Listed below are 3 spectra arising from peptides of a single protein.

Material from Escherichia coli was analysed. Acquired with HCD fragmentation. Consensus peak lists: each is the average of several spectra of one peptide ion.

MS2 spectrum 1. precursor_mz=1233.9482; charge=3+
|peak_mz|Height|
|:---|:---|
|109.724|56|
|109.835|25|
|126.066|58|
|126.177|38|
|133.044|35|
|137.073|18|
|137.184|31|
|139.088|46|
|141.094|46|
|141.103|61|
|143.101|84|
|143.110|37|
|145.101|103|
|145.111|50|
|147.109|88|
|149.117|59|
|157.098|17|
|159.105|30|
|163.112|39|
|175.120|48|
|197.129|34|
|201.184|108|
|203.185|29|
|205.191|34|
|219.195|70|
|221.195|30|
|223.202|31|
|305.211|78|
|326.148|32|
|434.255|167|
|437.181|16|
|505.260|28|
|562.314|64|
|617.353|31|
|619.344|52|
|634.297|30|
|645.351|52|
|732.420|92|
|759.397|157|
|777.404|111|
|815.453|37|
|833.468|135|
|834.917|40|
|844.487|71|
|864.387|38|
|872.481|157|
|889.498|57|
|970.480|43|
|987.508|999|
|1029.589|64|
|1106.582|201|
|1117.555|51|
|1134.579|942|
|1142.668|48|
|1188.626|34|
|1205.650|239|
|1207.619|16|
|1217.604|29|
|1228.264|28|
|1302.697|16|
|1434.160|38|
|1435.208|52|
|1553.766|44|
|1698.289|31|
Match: (itraq8)-EQGLTPVLC(cam)IGETEAEN(deam)EAGK(itraq8)TEEVC(cam)AR [high]
Matched peaks: 133.04 [immonium C(cam)], 175.12 [y1], 305.21 [cleaved tag], 434.26 [b1], 505.26 [y4], 562.31 [b2], 619.34 [b3], 634.30 [y5], 732.42 [b4], 777.40 [y11 2+], 815.45 [b5-H2O], 833.47 [b5], 834.92 [y12 2+], 864.39 [y7], 1029.59 [b7], 1142.67 [b8], 1228.26 [p-NH3 3+], 1302.70 [b9], 1434.16 [y23 2+], 1553.77 [y11]

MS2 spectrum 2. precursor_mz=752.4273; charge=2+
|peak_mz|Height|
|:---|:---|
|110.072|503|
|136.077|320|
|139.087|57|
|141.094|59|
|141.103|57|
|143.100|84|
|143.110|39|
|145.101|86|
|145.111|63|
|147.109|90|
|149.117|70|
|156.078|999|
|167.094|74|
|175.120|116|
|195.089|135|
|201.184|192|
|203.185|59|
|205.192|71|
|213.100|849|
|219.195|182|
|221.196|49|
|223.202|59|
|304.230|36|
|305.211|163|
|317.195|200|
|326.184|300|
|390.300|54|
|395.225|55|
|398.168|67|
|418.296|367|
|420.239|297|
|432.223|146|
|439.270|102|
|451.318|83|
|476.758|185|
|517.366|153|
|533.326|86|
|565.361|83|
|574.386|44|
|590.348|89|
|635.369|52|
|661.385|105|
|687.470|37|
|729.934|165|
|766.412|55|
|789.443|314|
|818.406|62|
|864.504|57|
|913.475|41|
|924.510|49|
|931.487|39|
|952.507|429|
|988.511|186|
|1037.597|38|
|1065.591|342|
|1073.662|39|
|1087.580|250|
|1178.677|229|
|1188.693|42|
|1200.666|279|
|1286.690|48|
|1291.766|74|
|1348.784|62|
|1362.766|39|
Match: (itraq8)-DIGAQYIIIGH [high]
Matched peaks: 110.07 [immonium H], 136.08 [immonium Y], 156.08 [y1], 195.09 [y2-H2O], 213.10 [y2], 305.21 [cleaved tag], 326.18 [y3], 420.24 [b1], 439.27 [y4], 533.33 [b2], 590.35 [b3], 661.39 [b4], 789.44 [b5], 924.51 [a6], 952.51 [b6], 1037.60 [a7], 1065.59 [b7], 1178.68 [b8], 1291.77 [b9], 1348.78 [b10]

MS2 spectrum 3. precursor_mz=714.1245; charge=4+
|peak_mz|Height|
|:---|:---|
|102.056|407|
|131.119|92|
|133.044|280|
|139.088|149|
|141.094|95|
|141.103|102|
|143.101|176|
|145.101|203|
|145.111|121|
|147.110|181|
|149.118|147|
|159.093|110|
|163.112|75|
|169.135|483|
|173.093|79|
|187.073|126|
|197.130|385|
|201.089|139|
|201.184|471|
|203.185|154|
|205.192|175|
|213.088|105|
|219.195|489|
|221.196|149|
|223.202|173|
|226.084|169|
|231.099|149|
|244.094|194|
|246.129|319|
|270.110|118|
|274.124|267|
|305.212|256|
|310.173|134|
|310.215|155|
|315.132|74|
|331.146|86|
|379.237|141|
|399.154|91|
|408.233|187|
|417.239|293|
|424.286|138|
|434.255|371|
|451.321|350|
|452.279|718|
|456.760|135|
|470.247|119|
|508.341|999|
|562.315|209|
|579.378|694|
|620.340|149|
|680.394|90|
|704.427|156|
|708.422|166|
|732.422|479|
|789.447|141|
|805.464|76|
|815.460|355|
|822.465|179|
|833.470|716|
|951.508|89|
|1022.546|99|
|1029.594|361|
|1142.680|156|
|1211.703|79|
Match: (itraq8)-EQGLTPVLC(cam)IGETEAENEAGK(itraq8) [high]
Matched peaks: 102.06 [immonium E], 133.04 [immonium C(cam)], 305.21 [cleaved tag], 310.22 [PVL internal], 315.13 [AEN internal], 331.15 [C(cam)IG internal], 434.26 [b1], 451.32 [y1], 470.25 [PVLC(cam) internal], 508.34 [y2], 562.32 [b2], 579.38 [y3], 704.43 [a4], 708.42 [y4], 732.42 [b4], 805.46 [a5], 815.46 [b5-H2O], 822.47 [y5], 833.47 [b5], 951.51 [y6], 1022.55 [y7], 1029.59 [b7], 1142.68 [b8]

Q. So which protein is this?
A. Triosephosphate isomerase (tpiA, P0A858).

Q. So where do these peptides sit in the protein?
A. DIGAQYIIIGH (85-95), EQGLTPVLCIGETEAENEAGK (118-138), EQGLTPVLCIGETEAENEAGKTEEVCAR (118-145).

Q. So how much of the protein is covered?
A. A total of 39 of 255 residues (15%).